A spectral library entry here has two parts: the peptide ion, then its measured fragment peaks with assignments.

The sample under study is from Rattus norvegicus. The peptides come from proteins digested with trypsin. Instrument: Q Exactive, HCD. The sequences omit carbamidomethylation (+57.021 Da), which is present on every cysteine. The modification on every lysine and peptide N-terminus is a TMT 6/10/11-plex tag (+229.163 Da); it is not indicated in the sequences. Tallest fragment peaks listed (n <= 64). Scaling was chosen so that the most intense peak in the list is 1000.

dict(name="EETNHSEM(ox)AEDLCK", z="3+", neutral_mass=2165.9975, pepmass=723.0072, peak_list=[
    (2008.87,104),
    (1992.89,100),
    (1550.64,99),
    (1263.61,115,"y9-CH4SO"),
    (964.49,157,"y6"),
    (893.46,153,"y5"),
    (764.41,456,"y4"),
    (703.35,703,"b4"),
    (680.33,174),
    (666.94,359),
    (649.39,308,"y3"),
    (602.26,352,"b8^2+"),
    (589.30,115,"b3"),
    (583.28,102),
    (570.26,188),
    (566.25,94),
    (563.35,85),
    (541.47,83),
    (536.31,360,"y2"),
    (529.25,114,"b7^2+ iso1"),
    (528.74,106,"b7^2+"),
    (519.74,151,"b7-H2O^2+"),
    (505.74,96),
    (488.25,90,"b2"),
    (464.22,325,"b6^2+"),
    (455.71,105,"b6-NH3^2+"),
    (455.22,453,"b6-H2O^2+"),
    (450.22,149),
    (429.71,83),
    (420.71,406,"b5^2+"),
    (406.71,370),
    (400.91,146),
    (400.70,283),
    (400.68,285),
    (400.66,524),
    (400.62,468),
    (400.39,178),
    (400.36,184),
    (377.29,91),
    (376.28,315,"y1"),
    (361.68,96),
    (359.21,104,"b1"),
    (323.01,90),
    (270.32,76),
    (245.18,95),
    (238.69,151),
    (231.72,77),
    (230.17,646,"cleaved tag"),
    (229.21,83),
    (175.12,123),
    (110.07,1000,"immonium H"),
    (108.19,104)
])
Probability correct: 0.99

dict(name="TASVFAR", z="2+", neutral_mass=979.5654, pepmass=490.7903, peak_list=[
    (826.45,446),
    (825.45,399),
    (823.44,504),
    (822.44,206),
    (806.45,90,"b6"),
    (754.88,101),
    (751.41,112),
    (735.42,337,"b5"),
    (707.43,73,"a5"),
    (697.37,83),
    (650.36,182,"y6"),
    (588.36,683,"b4"),
    (579.33,44,"y5"),
    (573.34,235),
    (570.34,145,"b4-H2O"),
    (568.33,200),
    (560.36,148,"a4"),
    (499.80,184),
    (482.28,138),
    (481.78,89,"parent-H2O^2+"),
    (471.28,81,"b3-H2O"),
    (444.30,249),
    (443.26,96),
    (426.29,72),
    (416.31,96),
    (402.25,149,"b2"),
    (400.13,119),
    (400.10,122),
    (393.22,67,"y3"),
    (378.74,108),
    (376.28,226),
    (376.20,137,"y3-NH3"),
    (374.26,118,"a2"),
    (331.22,493,"b1"),
    (313.21,84),
    (303.22,150,"a1"),
    (287.19,79),
    (276.17,44),
    (251.15,102),
    (248.18,267),
    (246.16,88,"y2"),
    (241.08,44),
    (240.10,78),
    (230.17,922,"cleaved tag"),
    (229.13,154,"y2-NH3"),
    (223.16,72),
    (219.11,87,"internal-FA"),
    (188.16,79),
    (186.15,99),
    (176.16,73),
    (175.16,46),
    (175.12,1000,"y1"),
    (173.15,89),
    (158.09,252,"y1-NH3"),
    (152.05,73),
    (136.08,93),
    (120.08,744,"immonium F"),
    (116.07,124),
    (115.09,131),
    (114.07,88),
    (112.09,107,"immonium R-NH3"),
    (110.07,784),
    (102.06,225),
    (101.07,92)
])
Probability correct: 0.90

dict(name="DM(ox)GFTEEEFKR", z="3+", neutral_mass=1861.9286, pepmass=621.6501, peak_list=[
    (1490.70,17),
    (1484.69,25),
    (1167.62,17,"y7"),
    (1120.50,31,"b8-CH4SO"),
    (991.45,35,"b7-CH4SO"),
    (920.50,17,"y5-NH3"),
    (862.41,61,"b6-CH4SO"),
    (822.91,183),
    (821.41,199),
    (820.91,95),
    (812.91,44),
    (812.40,31),
    (791.46,26,"y4-NH3"),
    (785.39,39),
    (733.37,42,"b5-CH4SO"),
    (732.38,142),
    (727.88,121),
    (715.36,28),
    (714.87,22),
    (704.38,22),
    (699.35,22),
    (686.36,93,"y9^2+"),
    (677.35,24,"y9-H2O^2+"),
    (662.42,37,"y3-NH3"),
    (656.84,19),
    (632.32,55,"b4-CH4SO"),
    (619.30,86),
    (616.64,34),
    (604.33,27),
    (600.32,1000,"parent-CH4SO^3+"),
    (599.98,17),
    (594.31,35),
    (588.30,17),
    (585.64,25),
    (584.31,19,"y7^2+"),
    (578.31,30),
    (576.31,23),
    (567.80,18),
    (561.29,33),
    (549.25,17,"b3"),
    (546.80,25),
    (533.79,54,"y6^2+"),
    (515.35,39,"y2-NH3"),
    (492.74,19),
    (492.24,84),
    (488.26,19),
    (485.26,43,"b3-CH4SO"),
    (469.27,113,"y5^2+"),
    (435.22,83),
    (404.75,94,"y4^2+"),
    (350.20,17),
    (345.20,75,"b1"),
    (340.23,68,"y3^2+"),
    (317.20,168,"a1"),
    (299.19,20),
    (273.21,54),
    (252.11,22),
    (231.10,19),
    (230.17,143,"cleaved tag"),
    (175.12,125,"y1"),
    (147.08,18),
    (120.08,89,"immonium F"),
    (110.07,129),
    (102.06,55,"immonium E")
])
Probability correct: 0.99

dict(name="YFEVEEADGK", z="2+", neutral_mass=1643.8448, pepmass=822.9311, peak_list=[
    (1490.73,195),
    (1489.73,158),
    (1487.73,207),
    (1486.73,82),
    (1472.72,45),
    (1469.71,36),
    (1415.69,78),
    (1397.68,15),
    (1287.60,38),
    (1269.58,30,"b9"),
    (1252.63,181,"y9"),
    (1234.62,14,"y9-H2O"),
    (1212.56,289,"b8"),
    (1194.55,14,"b8-H2O"),
    (1105.56,94,"y8"),
    (1097.53,81,"b7"),
    (1087.55,28,"y8-H2O"),
    (1026.50,207,"b6"),
    (998.50,45,"a6"),
    (976.51,159,"y7"),
    (897.45,231,"b5"),
    (877.45,167,"y6"),
    (869.46,44,"a5"),
    (859.43,43,"y6-H2O"),
    (813.92,61,"parent-H2O^2+"),
    (768.41,220,"b4"),
    (748.40,139,"y5"),
    (740.42,64,"a4"),
    (730.39,26,"y5-H2O"),
    (669.34,545,"b3"),
    (668.34,14),
    (641.35,136,"a3"),
    (619.36,195,"y4"),
    (548.32,140,"y3"),
    (540.30,211,"b2"),
    (530.31,11,"y3-H2O"),
    (512.31,96,"a2"),
    (433.30,976,"y2"),
    (432.29,19),
    (393.23,434,"b1"),
    (393.21,11),
    (392.23,11),
    (376.28,84,"y1"),
    (376.19,15,"internal-FEV"),
    (365.24,235,"a1"),
    (358.16,12,"internal-EVE"),
    (313.24,14),
    (279.18,15),
    (277.12,52,"internal-FE"),
    (276.17,10),
    (259.09,12,"internal-EE"),
    (249.12,11,"internal-FE-CO"),
    (230.17,1000,"cleaved tag"),
    (229.17,26),
    (229.12,13,"internal-EV"),
    (188.16,67),
    (186.15,44),
    (176.16,54),
    (175.16,33),
    (173.15,70),
    (158.14,12),
    (156.12,15),
    (134.72,12),
    (120.08,20,"immonium F")
])
Probability correct: 0.99